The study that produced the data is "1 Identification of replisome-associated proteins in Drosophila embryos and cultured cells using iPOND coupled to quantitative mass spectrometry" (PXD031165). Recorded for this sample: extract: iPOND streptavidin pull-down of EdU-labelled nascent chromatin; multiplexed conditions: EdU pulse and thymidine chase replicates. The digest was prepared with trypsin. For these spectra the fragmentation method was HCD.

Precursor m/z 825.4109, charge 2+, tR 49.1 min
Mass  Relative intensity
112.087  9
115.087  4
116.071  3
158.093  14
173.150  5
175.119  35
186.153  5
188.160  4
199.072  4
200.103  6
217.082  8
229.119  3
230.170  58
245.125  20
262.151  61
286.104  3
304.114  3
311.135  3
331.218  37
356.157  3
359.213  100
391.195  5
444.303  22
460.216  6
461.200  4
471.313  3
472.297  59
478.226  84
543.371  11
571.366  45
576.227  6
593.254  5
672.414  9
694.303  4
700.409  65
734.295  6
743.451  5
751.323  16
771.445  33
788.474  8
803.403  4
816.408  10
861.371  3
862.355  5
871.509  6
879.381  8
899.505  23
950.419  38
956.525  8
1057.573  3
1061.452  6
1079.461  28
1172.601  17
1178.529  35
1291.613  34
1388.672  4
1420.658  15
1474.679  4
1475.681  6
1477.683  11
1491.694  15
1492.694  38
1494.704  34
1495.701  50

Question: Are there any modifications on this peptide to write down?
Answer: Yes, the peptide bears a TMT 6/10/11-plex tag on the N-terminus.

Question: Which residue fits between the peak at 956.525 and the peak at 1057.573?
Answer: The two peaks differ by 101.048; this matches threonine (T), residue mass 101.048.

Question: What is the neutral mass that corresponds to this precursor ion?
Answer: Evaluating 2 × (m/z − 1.00728) gives 1648.807 Da.

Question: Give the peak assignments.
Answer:
mz,ion
175.119,y1
262.151,y2
391.195,y3
478.226,y4
593.254,y5
694.303,y6
751.323,y7
879.381,y8
950.419,y9
1079.461,y10
1178.529,y11
1291.613,y12
359.213,b1
472.297,b2
571.366,b3
700.409,b4
771.445,b5
899.505,b6
956.525,b7
1057.573,b8
1172.601,b9
1388.672,b11
158.093,y1-NH3
245.125,y2-NH3
460.216,y4-H2O
461.200,y4-NH3
576.227,y5-NH3
734.295,y7-NH3
861.371,y8-H2O
862.355,y8-NH3
1061.452,y10-H2O
331.218,a1
444.303,a2
543.371,a3
672.414,a4
743.451,a5
871.509,a6
816.408,parent-H2O^2+
199.072,internal TD-H2O
200.103,internal AQ
217.082,internal TD
229.119,internal VE
286.104,internal TDS-H2O
304.114,internal TDS
112.087,imm. R-NH3
230.170,cleaved tag

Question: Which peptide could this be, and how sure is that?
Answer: {"[+229.1629]-EIVEAQGTDSESR": "confident, 99%"}